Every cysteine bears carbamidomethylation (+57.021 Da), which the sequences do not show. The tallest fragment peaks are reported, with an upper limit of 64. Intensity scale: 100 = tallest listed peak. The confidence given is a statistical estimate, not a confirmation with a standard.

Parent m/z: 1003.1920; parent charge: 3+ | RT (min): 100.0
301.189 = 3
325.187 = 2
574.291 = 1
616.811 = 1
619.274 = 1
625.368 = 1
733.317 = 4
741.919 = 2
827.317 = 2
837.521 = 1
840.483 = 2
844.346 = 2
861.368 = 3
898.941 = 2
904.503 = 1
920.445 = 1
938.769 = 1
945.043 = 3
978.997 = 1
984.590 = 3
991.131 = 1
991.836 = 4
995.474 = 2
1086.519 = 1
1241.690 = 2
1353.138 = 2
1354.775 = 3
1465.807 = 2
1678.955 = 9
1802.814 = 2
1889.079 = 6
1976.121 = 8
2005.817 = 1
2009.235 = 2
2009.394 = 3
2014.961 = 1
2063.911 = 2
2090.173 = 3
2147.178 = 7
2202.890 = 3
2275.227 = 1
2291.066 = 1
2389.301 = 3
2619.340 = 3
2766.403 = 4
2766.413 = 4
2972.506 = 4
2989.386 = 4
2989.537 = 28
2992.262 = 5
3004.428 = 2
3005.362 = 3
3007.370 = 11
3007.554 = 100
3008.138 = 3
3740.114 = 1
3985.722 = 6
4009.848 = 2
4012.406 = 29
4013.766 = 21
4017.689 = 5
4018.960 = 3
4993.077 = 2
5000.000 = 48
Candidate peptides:
1) QLFDDNQGNSPLPVQLEQFVLDHILK, 99%
Mods: none; Theoretical neutral mass: 3006.5451 Da; Precursor error: +3.0 ppm; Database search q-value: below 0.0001; Observed mass: 3006.554 Da; Order not shown by the fragments: Q1-L2, P11-L12, P13-V14, E17-Q18, V20-L21, D22-K26
Peak assignments: 619.274 -> b5 | 625.368 -> y5 | 733.317 -> b6 | 741.919 -> y12 2+ | 837.521 -> y7 | 844.346 -> b7-NH3 | 861.368 -> b7 | 945.043 -> y16 2+ | 984.590 -> y8 | 1241.690 -> y10 | 1354.775 -> y11 | 1465.807 -> y12-NH3 | 1678.955 -> y14 | 1889.079 -> y16 | 1976.121 -> y17 | 2090.173 -> y18 | 2147.178 -> y19 | 2275.227 -> y20 | 2389.301 -> y21 | 2619.340 -> y23 | 2766.413 -> y24 | 3007.554 -> precursor

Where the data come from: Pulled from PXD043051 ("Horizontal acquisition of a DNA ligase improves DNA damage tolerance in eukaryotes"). The analysed material came from Adineta vaga. Conditions of this sample: material: whole animal soluble protein extract. The proteins were cleaved with trypsin. The peptides were measured on timsTOF Pro.